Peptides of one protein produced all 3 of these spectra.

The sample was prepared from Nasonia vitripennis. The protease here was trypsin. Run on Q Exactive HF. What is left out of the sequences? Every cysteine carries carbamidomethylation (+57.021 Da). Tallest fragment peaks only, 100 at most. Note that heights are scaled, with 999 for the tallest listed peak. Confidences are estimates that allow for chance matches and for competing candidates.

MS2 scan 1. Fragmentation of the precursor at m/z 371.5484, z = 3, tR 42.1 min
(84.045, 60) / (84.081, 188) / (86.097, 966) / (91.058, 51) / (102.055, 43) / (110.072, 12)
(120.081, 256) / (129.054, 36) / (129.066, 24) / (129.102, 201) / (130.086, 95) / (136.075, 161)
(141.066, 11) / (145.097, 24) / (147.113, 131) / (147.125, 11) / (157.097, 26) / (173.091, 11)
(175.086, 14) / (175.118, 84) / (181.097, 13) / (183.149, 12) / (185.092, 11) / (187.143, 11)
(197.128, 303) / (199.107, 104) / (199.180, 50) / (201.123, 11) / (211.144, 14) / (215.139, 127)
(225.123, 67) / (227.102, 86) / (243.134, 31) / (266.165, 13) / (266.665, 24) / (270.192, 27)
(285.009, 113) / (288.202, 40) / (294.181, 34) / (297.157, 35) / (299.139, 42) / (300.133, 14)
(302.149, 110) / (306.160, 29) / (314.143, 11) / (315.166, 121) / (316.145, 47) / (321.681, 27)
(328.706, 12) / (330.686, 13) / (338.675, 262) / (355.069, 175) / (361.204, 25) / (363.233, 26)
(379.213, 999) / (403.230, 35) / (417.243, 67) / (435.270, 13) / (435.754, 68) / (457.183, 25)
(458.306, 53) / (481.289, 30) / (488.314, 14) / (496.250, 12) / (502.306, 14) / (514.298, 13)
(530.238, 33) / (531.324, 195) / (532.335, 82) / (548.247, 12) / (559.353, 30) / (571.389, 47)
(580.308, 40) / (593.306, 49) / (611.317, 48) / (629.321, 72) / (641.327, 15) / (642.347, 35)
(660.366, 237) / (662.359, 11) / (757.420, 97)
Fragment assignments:
147.113: y1 +K
531.324: y4 +IRD
266.165: y4²⁺
660.366: y5 +E
330.686: y5²⁺
757.420: y6 +P
379.213: y6²⁺
435.754: y7²⁺ +L
243.134: b2 +EL
129.102: y1-H2O
130.086: y1-NH3
514.298: y4-NH3
321.681: y5-H2O²⁺
225.123: b2-H2O
417.243: b7-H2O²⁺
102.055: a1
215.139: a2
183.149: internal LP-CO
199.107: internal PE-CO
211.144: internal LP
227.102: internal PE
270.192: internal IR
611.317: internal PEIRD
84.045: Imm-E-H2O
84.081: Imm-K-NH3
86.097: Imm-L/I
Peptide candidates:
1. ELLPEIRDK (prob. 99%)

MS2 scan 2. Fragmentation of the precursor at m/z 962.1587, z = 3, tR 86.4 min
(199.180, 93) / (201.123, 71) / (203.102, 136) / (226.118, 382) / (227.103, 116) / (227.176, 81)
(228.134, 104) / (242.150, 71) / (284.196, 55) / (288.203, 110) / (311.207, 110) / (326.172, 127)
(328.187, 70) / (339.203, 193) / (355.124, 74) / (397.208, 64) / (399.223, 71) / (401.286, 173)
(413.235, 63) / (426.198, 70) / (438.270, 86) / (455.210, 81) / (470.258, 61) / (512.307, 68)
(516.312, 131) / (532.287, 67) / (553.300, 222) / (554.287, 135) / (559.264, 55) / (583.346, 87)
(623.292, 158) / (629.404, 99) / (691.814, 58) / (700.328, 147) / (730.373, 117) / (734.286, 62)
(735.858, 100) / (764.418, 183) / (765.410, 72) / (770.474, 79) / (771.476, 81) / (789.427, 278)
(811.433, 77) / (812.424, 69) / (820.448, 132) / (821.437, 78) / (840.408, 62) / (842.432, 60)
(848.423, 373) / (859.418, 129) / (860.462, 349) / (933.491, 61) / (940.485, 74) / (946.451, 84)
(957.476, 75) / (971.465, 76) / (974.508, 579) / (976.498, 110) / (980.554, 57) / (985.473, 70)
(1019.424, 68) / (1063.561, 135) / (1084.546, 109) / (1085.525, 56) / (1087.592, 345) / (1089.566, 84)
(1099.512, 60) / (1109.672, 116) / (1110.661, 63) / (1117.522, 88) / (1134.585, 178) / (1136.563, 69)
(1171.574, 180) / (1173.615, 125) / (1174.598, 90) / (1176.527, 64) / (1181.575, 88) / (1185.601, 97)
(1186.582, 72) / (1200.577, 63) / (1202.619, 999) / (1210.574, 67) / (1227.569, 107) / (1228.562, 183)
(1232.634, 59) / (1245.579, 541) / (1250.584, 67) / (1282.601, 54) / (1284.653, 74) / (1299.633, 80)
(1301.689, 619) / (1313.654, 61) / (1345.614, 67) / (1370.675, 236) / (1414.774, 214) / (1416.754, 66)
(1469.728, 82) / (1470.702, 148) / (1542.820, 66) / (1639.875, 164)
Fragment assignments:
288.203: y2 +LR
401.286: y3 +L
516.312: y4 +D
629.404: y5 +L
789.427: y6 +C
860.462: y7 +A
974.508: y8 +N
1087.592: y9 +L
1202.619: y10 +D
1301.689: y11 +V
1414.774: y12 +L
1542.820: y14 +GA
1639.875: y15 +P
820.448: y15²⁺
227.176: b2 +LL
284.196: b3 +G
413.235: b4 +E
512.307: b5 +V
583.346: b6 +A
730.373: b7 +M[Oxidation]
859.418: b8 +E
946.451: b9 +S
1117.522: b11 +GN
1245.579: b12 +Q
1470.702: b15 +PGA
957.476: y8-NH3
1185.601: y10-NH3
1284.653: y11-NH3
811.433: y15-H2O²⁺
985.473: b10-H2O
1099.512: b11-H2O
1181.575: b12-CH4SO
1227.569: b12-H2O
1228.562: b12-NH3
199.180: a2
226.118: internal QP
228.134: internal LN
242.150: internal GAL
328.187: internal LVD
339.203: internal PGAL
399.223: internal LGEV
438.270: internal PGALV
553.300: internal PGALVD
Peptide candidates:
1. LLGEVAM[Oxidation]ESGNQPGALVDLNACLDLLR (prob. 99%)

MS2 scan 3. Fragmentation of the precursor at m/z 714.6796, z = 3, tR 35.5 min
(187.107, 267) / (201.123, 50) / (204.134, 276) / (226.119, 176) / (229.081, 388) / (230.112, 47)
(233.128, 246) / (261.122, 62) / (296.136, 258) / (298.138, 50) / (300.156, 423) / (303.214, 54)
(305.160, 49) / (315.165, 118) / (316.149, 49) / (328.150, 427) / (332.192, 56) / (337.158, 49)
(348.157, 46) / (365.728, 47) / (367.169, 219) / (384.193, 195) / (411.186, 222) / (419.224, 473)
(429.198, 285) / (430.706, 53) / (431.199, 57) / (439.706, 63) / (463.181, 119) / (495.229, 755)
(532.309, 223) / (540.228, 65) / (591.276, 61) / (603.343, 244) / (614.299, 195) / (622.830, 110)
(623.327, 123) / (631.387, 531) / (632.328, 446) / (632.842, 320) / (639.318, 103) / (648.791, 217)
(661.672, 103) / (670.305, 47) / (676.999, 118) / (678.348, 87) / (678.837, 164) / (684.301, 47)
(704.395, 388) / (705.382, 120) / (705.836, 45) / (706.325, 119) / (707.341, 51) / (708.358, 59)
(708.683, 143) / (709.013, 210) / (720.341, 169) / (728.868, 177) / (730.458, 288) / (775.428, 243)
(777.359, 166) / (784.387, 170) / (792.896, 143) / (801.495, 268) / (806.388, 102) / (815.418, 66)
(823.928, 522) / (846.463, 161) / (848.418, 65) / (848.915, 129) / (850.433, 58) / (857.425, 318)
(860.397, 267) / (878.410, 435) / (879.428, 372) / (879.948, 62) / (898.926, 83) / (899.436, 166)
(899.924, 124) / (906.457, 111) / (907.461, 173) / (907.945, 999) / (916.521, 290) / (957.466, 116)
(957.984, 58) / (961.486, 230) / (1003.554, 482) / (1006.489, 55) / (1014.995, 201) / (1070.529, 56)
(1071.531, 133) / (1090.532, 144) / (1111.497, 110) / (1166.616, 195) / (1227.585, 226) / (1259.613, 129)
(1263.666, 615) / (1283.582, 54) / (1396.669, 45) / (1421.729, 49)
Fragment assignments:
204.134: y2 +GK
332.192: y3 +Q
419.224: y4 +S
532.309: y5 +I
603.343: y6 +A
704.395: y7 +T
775.428: y8 +A
846.463: y9 +A
961.486: y10 +D
1090.532: y11 +E
1227.585: y12 +H
614.299: y12²⁺
678.348: y13²⁺ +K
728.868: y14²⁺ +T
792.896: y15²⁺ +Q
857.425: y16²⁺ +E
907.945: y17²⁺ +T
957.466: y18²⁺ +V
1014.995: y19²⁺ +D
676.999: y19³⁺
229.081: b2 +[Acetyl]-AD
328.150: b3 +V
429.198: b4 +T
591.276: b10²⁺
648.791: b11²⁺ +D
684.301: b12²⁺ +A
187.107: y2-NH3
315.165: y3-NH3
784.387: y15-NH3²⁺
848.418: y16-H2O²⁺
848.915: y16-NH3²⁺
898.926: y17-H2O²⁺
899.436: y17-NH3²⁺
1006.489: y19-NH3²⁺
411.186: b4-H2O
540.228: b5-H2O
300.156: a3
708.683: precursor-H2O³⁺
709.013: precursor-NH3³⁺
201.123: internal VT
230.112: internal QT
298.138: internal DVT-H2O
316.149: internal DVT
Peptide candidates:
1. [Acetyl]-ADVTEQTKHEDAATAISQGK (prob. 99%)
Probably co-isolated: TGHAQPQGTPYSDAVSQLRK, 3+, precursor 714.36. Ions: b3 296.136, y2 303.214, b4 367.169, b5 495.229, y5 631.387, b7 720.341, y6 730.458, b8 777.359, y7 801.495, b9 878.410, y8 916.521, y9 1003.554, y10 1166.616, y11 1263.666, y13 1421.729

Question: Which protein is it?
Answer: Tetratricopeptide SHNi-TPR domain-containing protein (100121842, A0A7M7GFB5).

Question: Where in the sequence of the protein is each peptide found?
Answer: ADVTEQTKHEDAATAISQGK (2-21), LLGEVAMESGNQPGALVDLNACLDLLR (241-267), ELLPEIRDK (340-348).

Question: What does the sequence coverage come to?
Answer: Coverage 13% (56/441 residues).